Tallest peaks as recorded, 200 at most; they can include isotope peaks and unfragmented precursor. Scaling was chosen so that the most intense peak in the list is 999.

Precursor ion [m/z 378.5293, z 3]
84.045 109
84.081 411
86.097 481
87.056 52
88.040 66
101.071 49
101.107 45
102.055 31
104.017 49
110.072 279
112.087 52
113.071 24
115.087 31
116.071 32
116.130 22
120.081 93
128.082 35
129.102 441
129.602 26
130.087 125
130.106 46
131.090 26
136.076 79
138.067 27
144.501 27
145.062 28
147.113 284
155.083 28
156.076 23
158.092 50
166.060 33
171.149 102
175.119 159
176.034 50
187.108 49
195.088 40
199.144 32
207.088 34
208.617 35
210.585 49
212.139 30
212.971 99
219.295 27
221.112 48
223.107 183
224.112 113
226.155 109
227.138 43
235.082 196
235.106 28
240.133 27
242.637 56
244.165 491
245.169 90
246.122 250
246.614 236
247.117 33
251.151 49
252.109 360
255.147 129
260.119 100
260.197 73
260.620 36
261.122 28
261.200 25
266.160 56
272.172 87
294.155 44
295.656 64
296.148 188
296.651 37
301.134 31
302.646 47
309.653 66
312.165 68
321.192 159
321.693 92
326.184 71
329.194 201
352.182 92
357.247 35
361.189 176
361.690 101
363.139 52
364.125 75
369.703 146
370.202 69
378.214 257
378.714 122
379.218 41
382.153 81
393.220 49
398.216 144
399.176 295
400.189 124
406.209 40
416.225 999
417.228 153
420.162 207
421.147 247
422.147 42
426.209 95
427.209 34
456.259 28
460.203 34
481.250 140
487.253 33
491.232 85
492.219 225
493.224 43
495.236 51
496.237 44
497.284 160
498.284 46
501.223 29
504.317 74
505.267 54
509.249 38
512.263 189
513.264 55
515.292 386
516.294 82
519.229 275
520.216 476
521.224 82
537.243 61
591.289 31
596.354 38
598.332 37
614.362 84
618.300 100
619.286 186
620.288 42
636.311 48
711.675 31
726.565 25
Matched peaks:
| m/z | ion |
|---|---|
| 416.225 | y4 |
| 520.216 | b5 |
| 515.292 | y5 |
| 110.072 | imm(H) |
| 421.147 | b4 |
| 492.219 | a5 |
| 329.194 | y3 |
| 619.286 | b6 |
| 497.284 | y5-H2O |
| 175.119 | y1 |
| 417.228 | y4 iso1 |
| 398.216 | y4-H2O |
| 255.147 | y2-NH3 |
| 84.045 | a1 |
| 272.172 | y2 |
| 614.362 | y6 |
| 516.294 | y5 iso1 |
| 521.224 | b5 iso1 |
| 364.125 | b3 |
| 312.165 | y3-NH3 |
| 88.040 | imm(D) |
| 112.087 | imm(R-NH3) |
| 158.092 | y1-NH3 |
| 101.071 | imm(Q) |
| 498.284 | y5-H2O iso1 |
| 294.155 | int. HGV |
| 493.224 | a5 iso1 |
| 620.288 | b6 iso1 |
| 422.147 | b4 iso1 |
| 596.354 | y6-H2O |
| 208.617 | y4^2+ |
| 591.289 | a6 |
Ranking:
1) (-17.03)-QDHGVVVSGPR (confidence 0.99)
Chemical formula: C48H76N16O16
Calculated mass: 1132.5625 Da
Explained intensity: 33%
Backbone bonds with an ion: 8 of 10

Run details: Sampled organism(s): Bos taurus. Experimental condition: strain: German Holstein; material: kidney cortex and medulla; medium: total mixed ration, 15% crude protein. Protein digestion was performed with trypsin. Acquired on Q Exactive HF.